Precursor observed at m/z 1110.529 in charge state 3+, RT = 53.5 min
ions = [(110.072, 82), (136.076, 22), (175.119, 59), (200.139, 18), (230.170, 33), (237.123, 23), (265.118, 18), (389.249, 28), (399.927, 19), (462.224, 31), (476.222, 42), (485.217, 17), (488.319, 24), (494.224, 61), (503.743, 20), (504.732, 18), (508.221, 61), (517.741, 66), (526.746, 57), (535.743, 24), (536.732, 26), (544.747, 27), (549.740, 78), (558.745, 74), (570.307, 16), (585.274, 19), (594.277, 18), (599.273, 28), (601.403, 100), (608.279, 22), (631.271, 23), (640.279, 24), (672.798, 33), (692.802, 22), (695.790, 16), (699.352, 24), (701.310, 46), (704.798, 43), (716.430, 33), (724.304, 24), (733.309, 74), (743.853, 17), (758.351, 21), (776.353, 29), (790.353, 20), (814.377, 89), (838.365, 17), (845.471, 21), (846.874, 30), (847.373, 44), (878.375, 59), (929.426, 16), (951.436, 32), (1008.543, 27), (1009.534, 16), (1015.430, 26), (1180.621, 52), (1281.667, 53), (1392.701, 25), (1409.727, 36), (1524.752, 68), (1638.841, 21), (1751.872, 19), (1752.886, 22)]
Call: (tmt)-AGM(ox)EEDHTYEGLNIDQTATYEDIVTLR (secure)
PTMs: a TMT 6/10/11-plex tag on the N-terminus and oxidation on M3
Molecular formula: C139[13C]4H222N35[15N]O53S
Theoretical neutral mass: 3328.5608 Da
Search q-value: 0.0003
Protein: B-cell antigen receptor complex-associated protein beta chain (Cd79b, A6HK39)
Location: 248-274
Organism: Rattus norvegicus
Residues the ladder does not order: A1-D6, A18-T19, T25-L26
What each peak is: {"110.072": "imm. H", "136.076": "imm. Y", "175.119": "y_1", "230.170": "whole tag", "237.123": "int. TY-28", "265.118": "int. TY", "389.249": "y_3", "488.319": "y_4", "508.221": "b_7(2+)", "549.740": "b_8-18(2+)", "558.745": "b_8(2+)", "570.307": "b_4-64", "601.403": "y_5", "631.271": "b_9-18(2+)", "640.279": "b_9(2+)", "695.790": "b_10-18(2+)", "699.352": "b_5-64", "704.798": "b_10(2+)", "716.430": "y_6", "724.304": "b_11-18(2+)", "733.309": "b_11(2+)", "814.377": "b_6-64", "838.365": "b_13-17(2+)", "845.471": "y_7", "846.874": "b_13(2+)", "847.373": "b_13(2+) isotope", "878.375": "b_6", "951.436": "b_7-64", "1008.543": "y_8", "1015.430": "b_7", "1180.621": "y_10", "1281.667": "y_11", "1392.701": "y_12-17", "1409.727": "y_12", "1524.752": "y_13", "1751.872": "y_15", "1752.886": "y_15 isotope"}

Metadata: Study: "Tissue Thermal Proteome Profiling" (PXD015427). The sample analysed here came from Rattus norvegicus. Proteins were digested with trypsin. The instrument in this experiment was Q Exactive; ions were fragmented by HCD.